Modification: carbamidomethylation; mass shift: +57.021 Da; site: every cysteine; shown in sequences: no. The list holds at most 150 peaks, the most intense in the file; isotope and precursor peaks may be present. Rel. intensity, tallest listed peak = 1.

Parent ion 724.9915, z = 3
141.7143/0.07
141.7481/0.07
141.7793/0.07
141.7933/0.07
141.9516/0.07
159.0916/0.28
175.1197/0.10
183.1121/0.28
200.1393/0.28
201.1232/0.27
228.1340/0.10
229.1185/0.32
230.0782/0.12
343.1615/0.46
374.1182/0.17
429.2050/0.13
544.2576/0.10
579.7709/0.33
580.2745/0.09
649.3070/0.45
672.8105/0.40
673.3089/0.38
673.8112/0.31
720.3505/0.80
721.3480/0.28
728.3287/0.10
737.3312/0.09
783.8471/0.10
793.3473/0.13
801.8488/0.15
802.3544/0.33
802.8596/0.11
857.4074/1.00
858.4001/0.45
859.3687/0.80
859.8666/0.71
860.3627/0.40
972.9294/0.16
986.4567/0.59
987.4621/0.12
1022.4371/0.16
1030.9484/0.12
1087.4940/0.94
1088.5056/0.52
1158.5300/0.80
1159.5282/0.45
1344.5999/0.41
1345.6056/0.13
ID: LDNLDEEWATEHACQVSR
Probability correct: 99%
Mods: only the fixed ones
Chemical formula: C90H137N27O34S
Error: -0.7 ppm
Explained intensity: 87%
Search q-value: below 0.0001
Measured neutral mass: 2171.953 Da
Residues whose order the peaks leave open: L1-D2, C14-S17
Explained peaks:
m/z 175.1197: y_1
m/z 649.3070: y_5
m/z 720.3505: y_6
m/z 857.4074: y_7
m/z 429.2050: y_7++
m/z 986.4567: y_8
m/z 1087.4940: y_9
m/z 544.2576: y_9++
m/z 1158.5300: y_10
m/z 579.7709: y_10++
m/z 1344.5999: y_11
m/z 672.8105: y_11++
m/z 737.3312: y_12++
m/z 801.8488: y_13++
m/z 859.3687: y_14++
m/z 972.9294: y_16++
m/z 229.1185: b_2
m/z 343.1615: b_3
m/z 728.3287: y_12-H2O++
m/z 793.3473: y_13-NH3++
m/z 201.1232: a_2
m/z 200.1393: internal NL-CO
m/z 228.1340: internal NL
m/z 230.0782: internal DN
m/z 374.1182: internal DEE
m/z 159.0916: immonium W
m/z 580.2745: y_10++ iso1
m/z 673.3089: y_11++ iso1
m/z 673.8112: y_11++ iso2
m/z 721.3480: y_6 iso1
m/z 859.8666: y_14++ iso1
m/z 860.3627: y_14++ iso2
m/z 987.4621: y_8 iso1
m/z 1088.5056: y_9 iso1
m/z 1159.5282: y_10 iso1
m/z 1345.6056: y_11 iso1

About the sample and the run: The biological material was derived from Homo sapiens. The sample: strain: HepG2; material: cell lysate; extract: anti-Flag pull-down; time: 24 h after adenovirus. Protease for the digest: trypsin. The measurements used Orbitrap Fusion as the mass spectrometer and HCD for fragmentation.